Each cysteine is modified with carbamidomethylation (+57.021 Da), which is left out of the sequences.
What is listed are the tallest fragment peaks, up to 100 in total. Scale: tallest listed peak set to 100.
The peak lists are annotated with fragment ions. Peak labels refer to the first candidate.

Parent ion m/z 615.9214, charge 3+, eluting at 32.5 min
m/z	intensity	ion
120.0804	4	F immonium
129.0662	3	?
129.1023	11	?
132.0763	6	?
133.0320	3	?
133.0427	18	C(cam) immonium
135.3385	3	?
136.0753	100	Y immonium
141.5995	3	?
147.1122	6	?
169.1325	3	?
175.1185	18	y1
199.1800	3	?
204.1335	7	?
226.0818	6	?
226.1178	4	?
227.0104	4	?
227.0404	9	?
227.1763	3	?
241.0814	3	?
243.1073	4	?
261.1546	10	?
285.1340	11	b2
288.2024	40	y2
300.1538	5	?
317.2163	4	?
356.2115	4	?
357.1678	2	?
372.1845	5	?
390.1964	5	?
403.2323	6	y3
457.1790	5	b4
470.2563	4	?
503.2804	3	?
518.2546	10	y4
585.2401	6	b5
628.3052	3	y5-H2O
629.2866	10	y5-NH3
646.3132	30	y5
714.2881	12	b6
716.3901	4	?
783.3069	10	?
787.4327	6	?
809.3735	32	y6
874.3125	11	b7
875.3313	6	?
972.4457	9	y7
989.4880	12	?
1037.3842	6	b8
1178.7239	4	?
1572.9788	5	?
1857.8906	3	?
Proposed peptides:
- FHGDQECYYQDDLR: 0.99
Modifications: only the fixed ones; Monoisotopic mass: 1844.7424 Da; Error: -0.0 ppm; Cleavages seen: 11 of 13; Organism: Homo sapiens

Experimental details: Biological source: Homo sapiens. Sample conditions: strain: HepG2-NTCP-K7; material: cell extract; time: 5 min; extract: streptavidin bead pull-down, urea elution. Proteins were subjected to digestion with trypsin. The instrument in this experiment was Orbitrap Exploris 480; ions were fragmented by HCD.